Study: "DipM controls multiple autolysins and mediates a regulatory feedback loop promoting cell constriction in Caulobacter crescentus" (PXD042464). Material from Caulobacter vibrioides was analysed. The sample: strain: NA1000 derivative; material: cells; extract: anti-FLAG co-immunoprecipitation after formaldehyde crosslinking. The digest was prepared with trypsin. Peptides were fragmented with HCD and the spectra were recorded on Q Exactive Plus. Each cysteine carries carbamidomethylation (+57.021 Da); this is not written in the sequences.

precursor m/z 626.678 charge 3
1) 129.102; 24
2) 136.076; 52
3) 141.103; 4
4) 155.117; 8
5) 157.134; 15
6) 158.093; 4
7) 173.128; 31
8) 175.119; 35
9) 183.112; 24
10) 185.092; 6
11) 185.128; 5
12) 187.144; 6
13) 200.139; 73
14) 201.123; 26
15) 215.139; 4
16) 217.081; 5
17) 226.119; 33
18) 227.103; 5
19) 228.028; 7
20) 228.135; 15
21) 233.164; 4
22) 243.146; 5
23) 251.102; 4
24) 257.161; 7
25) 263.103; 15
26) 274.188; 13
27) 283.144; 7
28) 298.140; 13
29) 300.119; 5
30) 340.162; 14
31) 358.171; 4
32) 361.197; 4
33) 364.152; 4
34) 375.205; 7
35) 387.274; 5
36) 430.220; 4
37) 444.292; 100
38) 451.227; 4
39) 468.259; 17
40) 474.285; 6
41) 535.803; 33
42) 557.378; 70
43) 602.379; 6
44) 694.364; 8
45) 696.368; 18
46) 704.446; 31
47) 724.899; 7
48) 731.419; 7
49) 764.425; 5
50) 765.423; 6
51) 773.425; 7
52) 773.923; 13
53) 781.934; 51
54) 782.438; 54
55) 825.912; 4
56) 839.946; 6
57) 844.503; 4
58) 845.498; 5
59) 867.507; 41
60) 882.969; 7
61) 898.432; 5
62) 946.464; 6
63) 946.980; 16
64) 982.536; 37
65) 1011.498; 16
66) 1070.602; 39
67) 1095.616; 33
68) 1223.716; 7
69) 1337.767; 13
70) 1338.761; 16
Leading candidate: ISDPQNKLDYFLGIVR (99%)
Share of listed intensity explained: 66% | Bond coverage: 14 of 15 | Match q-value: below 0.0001 | From protein: Membrane fusion protein (MFP) family protein (rsaE, A0A0H3C6E1) | Taxon: Caulobacter vibrioides | Residues the ladder does not order: P4-Q5
Ion assignments: {"136.076": "Y immonium", "158.093": "y1-NH3", "173.128": "a2", "175.119": "y1", "183.112": "b2-H2O", "201.123": "b2", "226.119": "internal PQ", "243.146": "internal NK", "257.161": "y2-NH3", "274.188": "y2", "298.140": "b3-H2O", "300.119": "internal SDP", "340.162": "internal PQN", "387.274": "y3", "444.292": "y4", "468.259": "internal PQNK", "557.378": "y5", "696.368": "internal PQNKLD", "704.446": "y6", "724.899": "y12-NH3^2", "773.425": "y13-NH3^2", "781.934": "y13^2", "782.438": "y13^2 iso1", "867.507": "y7", "882.969": "y15^2", "982.536": "y8", "1011.498": "b9", "1095.616": "y9", "1223.716": "y10", "1337.767": "y11", "1338.761": "y11 iso1"}